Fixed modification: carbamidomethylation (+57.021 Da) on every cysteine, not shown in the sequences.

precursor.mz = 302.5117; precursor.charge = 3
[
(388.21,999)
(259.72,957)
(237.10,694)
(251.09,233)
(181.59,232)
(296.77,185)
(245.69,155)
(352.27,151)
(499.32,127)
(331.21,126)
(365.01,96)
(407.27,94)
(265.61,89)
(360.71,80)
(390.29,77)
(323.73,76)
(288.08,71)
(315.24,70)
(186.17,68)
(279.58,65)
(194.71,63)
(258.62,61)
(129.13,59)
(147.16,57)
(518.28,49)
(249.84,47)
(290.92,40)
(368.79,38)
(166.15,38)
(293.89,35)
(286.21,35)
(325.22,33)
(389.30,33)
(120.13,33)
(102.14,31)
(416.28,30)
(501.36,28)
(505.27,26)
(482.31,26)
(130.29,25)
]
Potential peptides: {"GKGFQGAIK": 0.99}
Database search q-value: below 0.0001 | From protein: Large ribosomal subunit protein uL3 (rplC, A6QJ92) | Protein's organism: Staphylococcus aureus | Precursor neutral mass: 904.513 Da | Order taken from the database: G1-K2, G3-F4, A7-I8
Fragment annotation: y(1) +K = 147.16, y(3) +AI = 331.21, y(4) +G = 388.21, y(4)²⁺ = 194.71, y(7)²⁺ +GFQ = 360.71, b(2) +GK = 186.17, b(4) +GF = 390.29, b(5) +Q = 518.28, b(5)²⁺ = 259.72, y(1)-H2O = 129.13, y(5)-NH3 = 499.32, b(5)-NH3²⁺ or b(5)-H2O²⁺ = 251.09, prec-H2O³⁺ = 296.77, immonium F = 120.13, y(4) isotope = 389.30

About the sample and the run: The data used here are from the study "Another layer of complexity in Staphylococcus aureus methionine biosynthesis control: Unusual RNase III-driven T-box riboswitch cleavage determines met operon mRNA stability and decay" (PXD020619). Taxon: Staphylococcus aureus subsp. aureus str. Newman. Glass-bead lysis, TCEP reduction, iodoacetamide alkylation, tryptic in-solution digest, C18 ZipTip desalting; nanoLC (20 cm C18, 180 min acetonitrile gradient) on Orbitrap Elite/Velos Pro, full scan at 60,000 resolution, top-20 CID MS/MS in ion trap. Conditions of this sample: strain: Newman; material: cells; medium: chemically defined medium without methionine; treatment: methionine addition after methionine deprivation; dose: 10 mM methionine; time: 60 min after methionine addition; method: Orbitrap Elite, label-free. The peptides come from proteins digested with trypsin. Fragment ions were generated by CID. MS2 resolution: low (0.5 m/z tolerance).